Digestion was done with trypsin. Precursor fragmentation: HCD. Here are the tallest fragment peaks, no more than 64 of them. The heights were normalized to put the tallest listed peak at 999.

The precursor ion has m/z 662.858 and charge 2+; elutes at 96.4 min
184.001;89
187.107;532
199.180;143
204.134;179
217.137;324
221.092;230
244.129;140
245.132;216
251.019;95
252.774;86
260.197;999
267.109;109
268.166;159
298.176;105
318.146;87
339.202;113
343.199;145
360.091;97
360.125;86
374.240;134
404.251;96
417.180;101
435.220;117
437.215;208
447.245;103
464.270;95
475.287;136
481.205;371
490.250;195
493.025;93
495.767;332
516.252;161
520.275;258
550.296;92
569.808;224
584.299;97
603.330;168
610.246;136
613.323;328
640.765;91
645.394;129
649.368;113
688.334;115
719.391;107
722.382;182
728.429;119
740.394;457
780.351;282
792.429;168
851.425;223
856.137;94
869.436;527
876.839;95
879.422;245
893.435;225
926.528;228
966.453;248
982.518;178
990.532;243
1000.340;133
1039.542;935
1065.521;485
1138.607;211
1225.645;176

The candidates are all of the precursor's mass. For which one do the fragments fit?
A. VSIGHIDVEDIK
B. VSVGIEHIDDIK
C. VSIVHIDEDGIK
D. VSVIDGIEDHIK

VSVGIEHIDDIK, listed as B.

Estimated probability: 0.99
Labelled peaks:
* 260.197 = y2
* 490.250 = y4
* 603.330 = y5
* 740.394 = y6
* 869.436 = y7
* 435.220 = y7++
* 982.518 = y8
* 1039.542 = y9
* 520.275 = y9++
* 1138.607 = y10
* 569.808 = y10++
* 1225.645 = y11
* 613.323 = y11++
* 187.107 = b2
* 343.199 = b4
* 722.382 = b7
* 1065.521 = b10
* 851.425 = y7-H2O
* 268.166 = b3-H2O
* 244.129 = internal SVG
* 267.109 = internal EH
* 437.215 = internal GIEH
* 481.205 = internal HIDD
Probable co-eluting peptide: YGIPTM(ox)AVTAVGK (2+, m/z 662.35): y2 204.134, b2 221.092, y4 374.240, y5 475.287, y7 645.394, y8 792.429, y10 990.532